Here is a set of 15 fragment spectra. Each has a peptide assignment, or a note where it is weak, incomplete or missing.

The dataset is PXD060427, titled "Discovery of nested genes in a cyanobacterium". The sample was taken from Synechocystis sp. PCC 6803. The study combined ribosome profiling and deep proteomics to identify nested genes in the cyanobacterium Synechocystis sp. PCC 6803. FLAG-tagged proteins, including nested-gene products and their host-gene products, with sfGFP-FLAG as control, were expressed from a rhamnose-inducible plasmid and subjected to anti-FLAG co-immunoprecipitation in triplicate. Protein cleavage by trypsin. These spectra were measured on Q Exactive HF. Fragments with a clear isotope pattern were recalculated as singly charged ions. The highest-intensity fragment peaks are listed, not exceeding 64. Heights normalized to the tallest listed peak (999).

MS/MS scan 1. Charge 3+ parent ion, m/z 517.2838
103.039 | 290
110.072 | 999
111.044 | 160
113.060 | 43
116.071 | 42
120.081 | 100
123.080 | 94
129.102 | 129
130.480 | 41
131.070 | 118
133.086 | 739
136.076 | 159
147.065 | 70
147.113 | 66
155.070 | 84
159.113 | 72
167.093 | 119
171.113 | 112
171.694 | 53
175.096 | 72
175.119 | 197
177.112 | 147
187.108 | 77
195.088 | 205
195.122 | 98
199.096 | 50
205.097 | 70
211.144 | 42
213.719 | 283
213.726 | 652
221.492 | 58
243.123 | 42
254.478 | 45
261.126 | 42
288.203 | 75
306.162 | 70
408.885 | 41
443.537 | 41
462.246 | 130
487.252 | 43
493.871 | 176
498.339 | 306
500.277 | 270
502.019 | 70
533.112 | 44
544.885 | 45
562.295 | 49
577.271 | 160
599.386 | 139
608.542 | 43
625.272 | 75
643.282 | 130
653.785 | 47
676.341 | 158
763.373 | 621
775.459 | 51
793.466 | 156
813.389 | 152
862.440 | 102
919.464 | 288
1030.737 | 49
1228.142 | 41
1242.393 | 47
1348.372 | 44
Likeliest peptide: HGFVDSIGHTPLIR via the M+1 peak (almost certain, 99%)
Interpreted peaks: {"175.119": "y(1)", "288.203": "y(2)", "498.339": "y(4)", "599.386": "y(5)", "793.466": "y(7)", "195.088": "b(2)", "643.282": "b(6)", "813.389": "b(8)", "775.459": "y(7)-18", "625.272": "b(6)-18", "167.093": "a(2)", "110.072": "H immonium", "120.081": "F immonium"}

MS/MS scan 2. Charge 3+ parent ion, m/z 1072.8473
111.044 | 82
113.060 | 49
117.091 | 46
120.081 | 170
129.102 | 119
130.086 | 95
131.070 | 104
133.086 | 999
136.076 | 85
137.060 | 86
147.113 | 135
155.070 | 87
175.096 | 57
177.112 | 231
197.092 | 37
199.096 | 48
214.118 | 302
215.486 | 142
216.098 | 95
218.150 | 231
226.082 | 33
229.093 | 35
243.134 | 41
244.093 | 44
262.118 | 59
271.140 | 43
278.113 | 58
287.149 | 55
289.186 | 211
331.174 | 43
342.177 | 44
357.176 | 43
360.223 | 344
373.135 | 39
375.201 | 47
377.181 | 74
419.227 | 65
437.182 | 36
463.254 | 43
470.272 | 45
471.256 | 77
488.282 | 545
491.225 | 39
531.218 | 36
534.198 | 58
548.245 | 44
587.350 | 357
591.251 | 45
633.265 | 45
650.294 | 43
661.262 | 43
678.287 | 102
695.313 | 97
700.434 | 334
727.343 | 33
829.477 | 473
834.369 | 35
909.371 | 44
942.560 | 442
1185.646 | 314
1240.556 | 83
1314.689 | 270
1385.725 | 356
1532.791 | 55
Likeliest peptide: VNYNGFSGSASGVNTNNFAENELELVQAAAK via the M+1 peak (almost certain, 98%)
Interpreted peaks: {"147.113": "y(1)", "218.150": "y(2)", "289.186": "y(3)", "360.223": "y(4)", "488.282": "y(5)", "587.350": "y(6)", "700.434": "y(7)", "829.477": "y(8)", "942.560": "y(9)", "1185.646": "y(11)", "1314.689": "y(12)", "1385.725": "y(13)", "1532.791": "y(14)", "214.118": "b(2)", "377.181": "b(3)", "491.225": "b(4)", "548.245": "b(5)", "695.313": "b(6)", "1240.556": "b(13)", "129.102": "y(1)-18", "130.086": "y(1)-17", "471.256": "y(5)-17", "197.092": "b(2)-17", "531.218": "b(5)-17", "678.287": "b(6)-17", "909.371": "b(9)-17", "216.098": "int(NT)", "226.082": "int(EN-18)", "229.093": "int(NN)", "243.134": "int(EL)", "244.093": "int(EN)", "262.118": "int(NF)", "271.140": "int(GVN)", "278.113": "int(NY)", "342.177": "int(QAAA)", "357.176": "int(NEL)", "373.135": "int(ENE)", "120.081": "F immonium", "136.076": "Y immonium"}

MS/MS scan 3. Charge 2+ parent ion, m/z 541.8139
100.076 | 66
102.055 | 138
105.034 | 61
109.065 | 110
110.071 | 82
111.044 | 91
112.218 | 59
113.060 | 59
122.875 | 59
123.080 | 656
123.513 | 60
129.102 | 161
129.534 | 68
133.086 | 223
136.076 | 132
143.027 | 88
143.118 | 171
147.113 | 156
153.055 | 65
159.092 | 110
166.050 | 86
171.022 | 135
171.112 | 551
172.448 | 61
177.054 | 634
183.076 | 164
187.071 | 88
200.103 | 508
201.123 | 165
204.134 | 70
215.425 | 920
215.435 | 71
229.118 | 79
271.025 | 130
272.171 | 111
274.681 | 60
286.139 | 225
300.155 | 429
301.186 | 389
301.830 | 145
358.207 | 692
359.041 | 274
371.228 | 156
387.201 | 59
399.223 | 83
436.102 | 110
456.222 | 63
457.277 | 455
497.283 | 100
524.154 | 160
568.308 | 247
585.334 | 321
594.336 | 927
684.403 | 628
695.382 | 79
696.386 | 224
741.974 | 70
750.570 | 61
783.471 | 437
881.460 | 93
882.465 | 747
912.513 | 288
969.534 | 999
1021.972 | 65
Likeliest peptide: IGEVVQVGPGK (almost certain, 99%)
Interpreted peaks: {"147.113": "y(1)", "204.134": "y(2)", "301.186": "y(3)", "358.207": "y(4)", "457.277": "y(5)", "585.334": "y(6)", "684.403": "y(7)", "783.471": "y(8)", "912.513": "y(9)", "969.534": "y(10)", "171.112": "b(2)", "300.155": "b(3)", "399.223": "b(4)", "129.102": "y(1)-18", "568.308": "y(6)-17", "143.118": "a(2)", "371.228": "a(4)", "286.139": "int(GEV)", "102.055": "E immonium"}

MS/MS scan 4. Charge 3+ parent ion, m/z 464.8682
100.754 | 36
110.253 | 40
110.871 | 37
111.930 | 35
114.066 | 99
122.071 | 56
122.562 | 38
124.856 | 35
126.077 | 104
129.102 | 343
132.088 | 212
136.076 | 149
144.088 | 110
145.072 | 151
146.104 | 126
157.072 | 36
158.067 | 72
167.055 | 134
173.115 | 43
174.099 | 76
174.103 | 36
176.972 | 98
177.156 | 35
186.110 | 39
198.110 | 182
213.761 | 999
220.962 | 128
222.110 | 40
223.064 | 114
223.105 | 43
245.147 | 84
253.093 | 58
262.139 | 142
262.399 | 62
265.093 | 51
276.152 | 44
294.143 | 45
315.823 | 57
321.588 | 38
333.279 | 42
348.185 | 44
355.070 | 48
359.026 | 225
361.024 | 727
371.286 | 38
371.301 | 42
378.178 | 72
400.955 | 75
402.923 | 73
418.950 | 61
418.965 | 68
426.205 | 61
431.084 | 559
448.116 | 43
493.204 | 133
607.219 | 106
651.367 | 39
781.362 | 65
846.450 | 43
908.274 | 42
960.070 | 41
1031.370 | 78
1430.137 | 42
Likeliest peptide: KEYAASDSDYDK via the M+1 peak (about even, 40%)
Interpreted peaks: {"262.139": "y(2)", "129.102": "y(1)-18", "136.076": "Y immonium"}

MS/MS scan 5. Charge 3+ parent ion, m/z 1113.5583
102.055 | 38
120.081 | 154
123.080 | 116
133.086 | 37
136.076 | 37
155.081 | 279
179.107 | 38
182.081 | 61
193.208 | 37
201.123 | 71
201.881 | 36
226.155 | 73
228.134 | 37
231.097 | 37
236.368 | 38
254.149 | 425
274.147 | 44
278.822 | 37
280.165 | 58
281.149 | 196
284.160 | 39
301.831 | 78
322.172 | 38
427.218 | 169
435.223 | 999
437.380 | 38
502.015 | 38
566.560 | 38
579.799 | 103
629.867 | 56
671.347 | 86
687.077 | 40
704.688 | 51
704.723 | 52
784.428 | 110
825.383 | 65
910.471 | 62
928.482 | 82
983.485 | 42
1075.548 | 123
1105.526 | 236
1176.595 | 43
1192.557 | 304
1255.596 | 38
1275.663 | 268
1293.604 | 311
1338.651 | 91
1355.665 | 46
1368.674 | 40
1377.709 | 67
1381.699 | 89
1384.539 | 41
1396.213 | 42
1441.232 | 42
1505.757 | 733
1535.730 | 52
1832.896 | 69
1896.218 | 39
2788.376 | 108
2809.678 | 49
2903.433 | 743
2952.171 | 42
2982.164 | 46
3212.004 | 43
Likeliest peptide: SRLEANLGSFTVTEPSIELTSGDDRINPGVY via the M+1 peak (almost certain, 99%)
Interpreted peaks: {"182.081": "y(1)", "281.149": "y(2)", "435.223": "y(4)", "1105.526": "y(10)", "1192.557": "y(11)", "1293.604": "y(12)", "1535.730": "y(14)", "1832.896": "y(17)", "671.347": "b(6)", "784.428": "b(7)", "928.482": "b(9)", "1075.548": "b(10)", "1176.595": "b(11)", "1275.663": "b(12)", "1505.757": "b(14)", "1338.651": "b(25)^2", "2903.433": "b(27)", "910.471": "b(9)-18", "579.799": "b(11)-18^2", "155.081": "int(PG)", "201.123": "int(TV)", "228.134": "int(NL)", "231.097": "int(TE)", "254.149": "int(PGV)", "427.218": "int(VTEP)", "102.055": "E immonium", "120.081": "F immonium", "136.076": "Y immonium"}

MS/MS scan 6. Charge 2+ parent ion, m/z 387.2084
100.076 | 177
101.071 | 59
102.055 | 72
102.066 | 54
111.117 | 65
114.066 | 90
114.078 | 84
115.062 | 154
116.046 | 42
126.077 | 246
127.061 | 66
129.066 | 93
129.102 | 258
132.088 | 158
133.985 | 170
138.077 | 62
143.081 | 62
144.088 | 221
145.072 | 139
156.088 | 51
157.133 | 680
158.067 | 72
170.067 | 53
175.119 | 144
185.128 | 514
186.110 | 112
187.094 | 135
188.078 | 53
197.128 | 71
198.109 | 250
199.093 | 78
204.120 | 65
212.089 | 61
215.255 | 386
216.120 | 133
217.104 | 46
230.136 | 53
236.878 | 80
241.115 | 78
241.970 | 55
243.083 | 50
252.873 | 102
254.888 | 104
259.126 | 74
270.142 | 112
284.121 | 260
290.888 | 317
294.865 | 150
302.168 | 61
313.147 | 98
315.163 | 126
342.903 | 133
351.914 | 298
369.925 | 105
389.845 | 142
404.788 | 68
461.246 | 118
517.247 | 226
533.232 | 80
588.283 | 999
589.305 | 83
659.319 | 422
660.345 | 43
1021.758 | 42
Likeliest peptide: LAAGNGNR via the M+1 peak (highly likely, 95%)
Interpreted peaks: {"175.119": "y(1)", "517.247": "y(5)", "259.126": "y(5)^2", "588.283": "y(6)", "659.319": "y(7)", "185.128": "b(2)", "157.133": "a(2)"}

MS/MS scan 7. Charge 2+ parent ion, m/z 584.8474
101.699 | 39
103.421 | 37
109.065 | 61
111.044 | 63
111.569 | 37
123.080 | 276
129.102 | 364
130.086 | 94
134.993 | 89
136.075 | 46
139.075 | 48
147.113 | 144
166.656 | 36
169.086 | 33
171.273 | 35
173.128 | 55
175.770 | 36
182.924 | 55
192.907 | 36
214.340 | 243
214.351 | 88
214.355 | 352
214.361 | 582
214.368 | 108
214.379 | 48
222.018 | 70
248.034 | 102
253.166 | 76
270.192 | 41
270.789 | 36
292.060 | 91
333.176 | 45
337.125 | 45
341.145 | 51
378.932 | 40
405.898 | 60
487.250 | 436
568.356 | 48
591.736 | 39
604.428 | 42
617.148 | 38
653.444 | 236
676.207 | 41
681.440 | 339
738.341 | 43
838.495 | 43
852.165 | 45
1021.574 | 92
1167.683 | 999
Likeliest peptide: IRIGQLPGGEK via the M+1 peak (almost certain, 99%)
Interpreted peaks: {"147.113": "y(1)", "333.176": "y(3)", "487.250": "y(5)", "270.192": "b(2)", "568.356": "b(5)", "681.440": "b(6)", "1021.574": "b(10)", "129.102": "y(1)-18", "130.086": "y(1)-17", "253.166": "b(2)-17", "653.444": "a(6)", "1167.683": "p", "341.145": "int(PGGE)"}

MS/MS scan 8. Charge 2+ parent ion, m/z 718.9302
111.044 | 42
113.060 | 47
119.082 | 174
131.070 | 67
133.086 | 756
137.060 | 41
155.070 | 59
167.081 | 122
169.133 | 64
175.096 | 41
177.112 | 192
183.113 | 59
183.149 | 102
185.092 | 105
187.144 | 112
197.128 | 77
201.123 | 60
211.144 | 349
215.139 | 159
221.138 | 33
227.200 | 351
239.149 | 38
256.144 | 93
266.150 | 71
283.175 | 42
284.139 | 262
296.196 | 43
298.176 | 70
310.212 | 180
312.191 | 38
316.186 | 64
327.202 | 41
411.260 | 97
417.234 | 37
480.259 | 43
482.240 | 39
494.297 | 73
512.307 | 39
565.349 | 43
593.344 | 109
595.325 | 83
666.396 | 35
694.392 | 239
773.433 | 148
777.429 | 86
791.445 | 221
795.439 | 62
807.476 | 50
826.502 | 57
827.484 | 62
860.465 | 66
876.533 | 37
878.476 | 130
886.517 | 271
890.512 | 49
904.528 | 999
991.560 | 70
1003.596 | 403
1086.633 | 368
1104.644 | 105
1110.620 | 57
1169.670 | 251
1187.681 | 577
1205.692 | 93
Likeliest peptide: no reliable match

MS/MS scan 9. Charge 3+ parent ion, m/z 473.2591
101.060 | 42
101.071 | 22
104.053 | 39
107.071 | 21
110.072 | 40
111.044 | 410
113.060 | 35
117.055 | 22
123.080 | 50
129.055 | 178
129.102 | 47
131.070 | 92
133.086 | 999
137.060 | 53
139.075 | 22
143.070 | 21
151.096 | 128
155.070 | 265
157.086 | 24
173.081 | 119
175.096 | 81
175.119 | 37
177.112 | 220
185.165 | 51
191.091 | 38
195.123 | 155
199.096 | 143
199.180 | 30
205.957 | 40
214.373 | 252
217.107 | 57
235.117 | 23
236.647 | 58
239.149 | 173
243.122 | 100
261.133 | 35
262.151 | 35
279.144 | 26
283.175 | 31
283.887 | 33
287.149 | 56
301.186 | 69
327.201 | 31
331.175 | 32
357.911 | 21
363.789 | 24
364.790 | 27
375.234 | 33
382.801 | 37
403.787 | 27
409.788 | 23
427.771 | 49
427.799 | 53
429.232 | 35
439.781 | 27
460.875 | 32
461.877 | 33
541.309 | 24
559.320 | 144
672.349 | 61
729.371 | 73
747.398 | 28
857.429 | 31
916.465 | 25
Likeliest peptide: VIRDGMGQSPLSR via the M+2 peak (highly likely, 90%)
Interpreted peaks: {"175.119": "y(1)", "262.151": "y(2)", "375.234": "y(3)", "236.647": "y(4)^2", "559.320": "y(5)", "541.309": "b(5)", "672.349": "b(6)", "729.371": "b(7)", "857.429": "b(8)", "185.165": "a(2)", "101.071": "Q immonium", "104.053": "M immonium"}

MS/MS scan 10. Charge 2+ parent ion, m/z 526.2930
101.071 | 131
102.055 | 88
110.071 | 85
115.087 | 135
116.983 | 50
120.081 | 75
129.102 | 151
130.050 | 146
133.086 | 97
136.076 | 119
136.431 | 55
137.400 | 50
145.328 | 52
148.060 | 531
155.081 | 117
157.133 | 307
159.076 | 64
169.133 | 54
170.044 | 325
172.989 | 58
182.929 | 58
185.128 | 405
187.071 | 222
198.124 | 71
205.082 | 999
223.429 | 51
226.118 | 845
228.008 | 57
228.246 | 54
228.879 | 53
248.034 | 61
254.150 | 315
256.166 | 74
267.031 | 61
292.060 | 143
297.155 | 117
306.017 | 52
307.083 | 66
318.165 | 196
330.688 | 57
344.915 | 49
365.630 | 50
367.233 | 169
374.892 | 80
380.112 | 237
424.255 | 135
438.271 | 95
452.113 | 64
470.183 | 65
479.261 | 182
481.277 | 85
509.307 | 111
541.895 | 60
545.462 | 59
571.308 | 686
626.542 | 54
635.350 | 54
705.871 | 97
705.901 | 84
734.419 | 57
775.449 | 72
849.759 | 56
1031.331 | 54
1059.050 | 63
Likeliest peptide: ALAPQPGVLGE (almost certain, 99%)
Interpreted peaks: {"148.060": "y(1)", "205.082": "y(2)", "318.165": "y(3)", "571.308": "y(6)", "185.128": "b(2)", "256.166": "b(3)", "481.277": "b(5)", "635.350": "b(7)", "734.419": "b(8)", "130.050": "y(1)-18", "187.071": "y(2)-18", "157.133": "a(2)", "155.081": "int(PG)", "198.124": "int(PQ-28)", "226.118": "int(PQ)", "254.150": "int(PGV)", "297.155": "int(APQ)", "367.233": "int(PGVL)", "424.255": "int(PGVLG)", "479.261": "int(PQPGV)", "101.071": "Q immonium", "102.055": "E immonium"}

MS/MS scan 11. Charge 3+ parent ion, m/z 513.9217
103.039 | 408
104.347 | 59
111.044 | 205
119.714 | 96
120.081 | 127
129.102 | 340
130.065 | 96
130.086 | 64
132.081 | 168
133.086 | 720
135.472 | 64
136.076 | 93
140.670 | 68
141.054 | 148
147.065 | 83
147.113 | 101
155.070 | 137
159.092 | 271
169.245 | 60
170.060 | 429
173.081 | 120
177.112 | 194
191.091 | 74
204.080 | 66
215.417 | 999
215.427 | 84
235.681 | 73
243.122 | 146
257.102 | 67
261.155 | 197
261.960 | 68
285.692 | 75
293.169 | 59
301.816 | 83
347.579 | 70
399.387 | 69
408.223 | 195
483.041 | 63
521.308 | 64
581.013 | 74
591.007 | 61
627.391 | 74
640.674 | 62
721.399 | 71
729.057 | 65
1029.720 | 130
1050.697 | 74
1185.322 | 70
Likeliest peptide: WEDKTTEQIFGGK via the M+1 peak (highly likely, 90%)
Interpreted peaks: {"147.113": "y(1)", "261.155": "y(3)", "408.223": "y(4)", "521.308": "y(5)", "129.102": "y(1)-18", "130.086": "y(1)-17", "120.081": "F immonium", "159.092": "W immonium"}

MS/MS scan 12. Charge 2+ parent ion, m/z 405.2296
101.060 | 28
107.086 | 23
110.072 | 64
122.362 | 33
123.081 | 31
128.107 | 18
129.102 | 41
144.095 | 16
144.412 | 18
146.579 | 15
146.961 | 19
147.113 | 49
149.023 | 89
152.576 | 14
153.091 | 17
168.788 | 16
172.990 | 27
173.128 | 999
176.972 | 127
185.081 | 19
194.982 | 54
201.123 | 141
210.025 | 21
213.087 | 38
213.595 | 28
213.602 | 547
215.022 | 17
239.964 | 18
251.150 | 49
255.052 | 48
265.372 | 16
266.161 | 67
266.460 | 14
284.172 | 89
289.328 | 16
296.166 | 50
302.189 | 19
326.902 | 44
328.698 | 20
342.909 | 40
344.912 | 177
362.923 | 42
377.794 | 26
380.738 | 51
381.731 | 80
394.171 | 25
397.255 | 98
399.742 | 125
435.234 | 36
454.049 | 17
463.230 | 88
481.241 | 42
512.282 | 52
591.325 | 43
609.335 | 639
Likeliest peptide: SLPDIHK (almost certain, 98%)
Interpreted peaks: {"147.113": "y(1)", "284.172": "y(2)", "397.255": "y(3)", "512.282": "y(4)", "609.335": "y(5)", "201.123": "b(2)", "129.102": "y(1)-18", "266.161": "y(2)-18", "591.325": "y(5)-18", "296.166": "y(5)-18^2", "173.128": "a(2)", "213.087": "int(PD)", "251.150": "int(IH)", "463.230": "int(PDIH)", "110.072": "H immonium"}

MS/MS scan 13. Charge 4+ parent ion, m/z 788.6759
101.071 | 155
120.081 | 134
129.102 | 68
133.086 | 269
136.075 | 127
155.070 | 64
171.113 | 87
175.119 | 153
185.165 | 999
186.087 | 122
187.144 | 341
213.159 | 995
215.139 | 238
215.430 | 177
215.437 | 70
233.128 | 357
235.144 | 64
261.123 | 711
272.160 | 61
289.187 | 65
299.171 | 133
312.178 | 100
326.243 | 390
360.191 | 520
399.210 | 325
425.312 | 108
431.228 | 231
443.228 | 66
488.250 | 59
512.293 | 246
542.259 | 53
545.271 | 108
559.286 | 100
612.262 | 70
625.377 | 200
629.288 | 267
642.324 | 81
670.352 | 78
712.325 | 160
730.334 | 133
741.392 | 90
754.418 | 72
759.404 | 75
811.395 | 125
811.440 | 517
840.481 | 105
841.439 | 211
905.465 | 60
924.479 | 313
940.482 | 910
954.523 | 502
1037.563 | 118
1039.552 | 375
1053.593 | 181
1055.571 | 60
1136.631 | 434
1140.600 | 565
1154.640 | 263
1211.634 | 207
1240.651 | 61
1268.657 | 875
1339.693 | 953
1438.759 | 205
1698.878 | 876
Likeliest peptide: VLLVKDGDNVTIGQPYVAGATVEGEILSHR via the M+1 peak (almost certain, 99%)
Interpreted peaks: {"175.119": "y(1)", "312.178": "y(2)", "399.210": "y(3)", "512.293": "y(4)", "625.377": "y(5)", "754.418": "y(6)", "811.440": "y(7)", "940.482": "y(8)", "1039.552": "y(9)", "1140.600": "y(10)", "1211.634": "y(11)", "1268.657": "y(12)", "1339.693": "y(13)", "670.352": "y(13)^2", "1438.759": "y(14)", "1698.878": "y(16)", "213.159": "b(2)", "326.243": "b(3)", "425.312": "b(4)", "840.481": "b(8)", "954.523": "b(9)", "1053.593": "b(10)", "1154.640": "b(11)", "905.465": "y(17)-17^2", "1136.631": "b(11)-18", "185.165": "a(2)", "171.113": "int(IG)", "186.087": "int(GQ)", "187.144": "int(TI-28)", "215.139": "int(TI)", "233.128": "int(PY-28)", "261.123": "int(PY)", "272.160": "int(TIG)", "299.171": "int(IGQ)", "360.191": "int(PYV)", "431.228": "int(PYVA)", "488.250": "int(QPYV)", "559.286": "int(PYVAGA)", "101.071": "Q immonium", "136.075": "Y immonium"}

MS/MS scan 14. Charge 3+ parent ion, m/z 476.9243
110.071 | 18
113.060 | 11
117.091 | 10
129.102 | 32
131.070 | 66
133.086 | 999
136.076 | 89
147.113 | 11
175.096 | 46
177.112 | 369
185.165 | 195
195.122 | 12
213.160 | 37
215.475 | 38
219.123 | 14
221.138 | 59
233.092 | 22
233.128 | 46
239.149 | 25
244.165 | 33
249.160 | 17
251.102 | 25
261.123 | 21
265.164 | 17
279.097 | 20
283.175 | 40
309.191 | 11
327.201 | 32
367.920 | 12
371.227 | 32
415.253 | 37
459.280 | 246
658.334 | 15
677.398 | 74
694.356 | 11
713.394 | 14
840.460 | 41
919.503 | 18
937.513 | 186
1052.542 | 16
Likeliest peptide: VIYDPYGFKTPK via the M+1 peak (almost certain, 99%)
Interpreted peaks: {"147.113": "y(1)", "244.165": "y(2)", "677.398": "y(6)", "840.460": "y(7)", "937.513": "y(8)", "1052.542": "y(9)", "213.160": "b(2)", "129.102": "y(1)-18", "327.201": "y(3)-18", "919.503": "y(8)-18", "185.165": "a(2)", "694.356": "int(PYGFKT)", "136.076": "Y immonium"}

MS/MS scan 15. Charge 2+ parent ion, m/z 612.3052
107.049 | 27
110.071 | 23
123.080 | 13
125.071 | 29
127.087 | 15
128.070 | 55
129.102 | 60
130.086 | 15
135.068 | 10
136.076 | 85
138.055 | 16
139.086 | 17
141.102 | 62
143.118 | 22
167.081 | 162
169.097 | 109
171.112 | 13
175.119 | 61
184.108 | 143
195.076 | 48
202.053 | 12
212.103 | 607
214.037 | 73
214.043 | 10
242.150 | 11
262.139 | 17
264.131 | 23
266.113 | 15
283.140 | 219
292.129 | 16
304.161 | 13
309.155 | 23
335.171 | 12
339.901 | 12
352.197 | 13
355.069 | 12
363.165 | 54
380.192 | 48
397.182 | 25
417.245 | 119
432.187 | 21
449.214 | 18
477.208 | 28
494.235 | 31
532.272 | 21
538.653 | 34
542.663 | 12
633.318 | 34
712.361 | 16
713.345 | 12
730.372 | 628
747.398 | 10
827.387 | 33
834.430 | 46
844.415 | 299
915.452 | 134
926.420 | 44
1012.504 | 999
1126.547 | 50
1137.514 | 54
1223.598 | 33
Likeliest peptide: PNPANPTDLER (almost certain, 99%)
Interpreted peaks: {"175.119": "y(1)", "304.161": "y(2)", "417.245": "y(3)", "532.272": "y(4)", "633.318": "y(5)", "730.372": "y(6)", "844.415": "y(7)", "915.452": "y(8)", "1012.504": "y(9)", "1126.547": "y(10)", "212.103": "b(2)", "309.155": "b(3)", "380.192": "b(4)", "494.235": "b(5)", "712.361": "y(6)-18", "713.345": "y(6)-17", "827.387": "y(7)-17", "195.076": "b(2)-17", "292.129": "b(3)-17", "363.165": "b(4)-17", "477.208": "b(5)-17", "184.108": "a(2)", "352.197": "a(4)", "1223.598": "p", "141.102": "int(PA-28)", "169.097": "int(PA)", "283.140": "int(NPA)", "397.182": "int(NPAN)"}